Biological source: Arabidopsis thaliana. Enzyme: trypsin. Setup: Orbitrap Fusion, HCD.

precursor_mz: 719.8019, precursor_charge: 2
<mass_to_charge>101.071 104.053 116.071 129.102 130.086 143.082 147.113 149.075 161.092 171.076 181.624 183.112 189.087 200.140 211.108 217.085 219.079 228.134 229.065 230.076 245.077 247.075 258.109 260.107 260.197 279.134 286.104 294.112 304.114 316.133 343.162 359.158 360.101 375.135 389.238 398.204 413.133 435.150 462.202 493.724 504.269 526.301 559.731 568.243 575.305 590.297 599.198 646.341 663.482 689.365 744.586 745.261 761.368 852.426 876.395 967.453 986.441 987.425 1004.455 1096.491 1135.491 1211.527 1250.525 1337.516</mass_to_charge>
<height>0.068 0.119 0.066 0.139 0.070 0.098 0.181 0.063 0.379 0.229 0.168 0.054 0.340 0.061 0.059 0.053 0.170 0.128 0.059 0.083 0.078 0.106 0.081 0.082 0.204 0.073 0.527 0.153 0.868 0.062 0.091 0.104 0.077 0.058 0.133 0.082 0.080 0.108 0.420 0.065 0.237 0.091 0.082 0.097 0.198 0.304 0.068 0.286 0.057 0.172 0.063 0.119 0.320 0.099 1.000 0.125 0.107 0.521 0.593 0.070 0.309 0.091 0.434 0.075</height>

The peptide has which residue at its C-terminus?
Lysine [K].

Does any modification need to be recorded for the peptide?
No modifications to list.

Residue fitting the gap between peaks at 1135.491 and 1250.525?
With a residue mass of 115.027, aspartate (D) matches the gap of 115.034.

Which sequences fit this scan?
#1 TSDMQDDAADEIK	0.99

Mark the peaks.
147.113 y(1) | 260.197 y(2) | 389.238 y(3) | 504.269 y(4) | 575.305 y(5) | 646.341 y(6) | 761.368 y(7) | 876.395 y(8) | 1004.455 y(9) | 1135.491 y(10) | 568.243 y(10)++ | 1250.525 y(11) | 189.087 b(2) | 304.114 b(3) | 435.150 b(4) | 129.102 y(1)-H2O | 130.086 y(1)-NH3 | 986.441 y(9)-H2O | 987.425 y(9)-NH3 | 493.724 y(9)-H2O++ | 559.731 y(10)-NH3++ | 171.076 b(2)-H2O | 286.104 b(3)-H2O | 161.092 a(2) | 143.082 internal-AA | 219.079 internal-DM-CO | 245.077 internal-DE | 247.075 internal-DM | 258.109 internal-DAA | 260.107 internal-MQ | 375.135 internal-DMQ | 101.071 imm Q | 104.053 imm M

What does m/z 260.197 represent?
The ion observed at m/z 260.197 is y(2). It represents the last 2 residues (IK), charge 1+.

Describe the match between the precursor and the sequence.
Since the calculated m/z is 719.8038, the error works out to -2.6 ppm.

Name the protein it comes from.
14-3-3-like protein GF14 omega (GRF2, Q01525), residues 235 to 247; the same sequence is also encoded elsewhere (other genes: 1).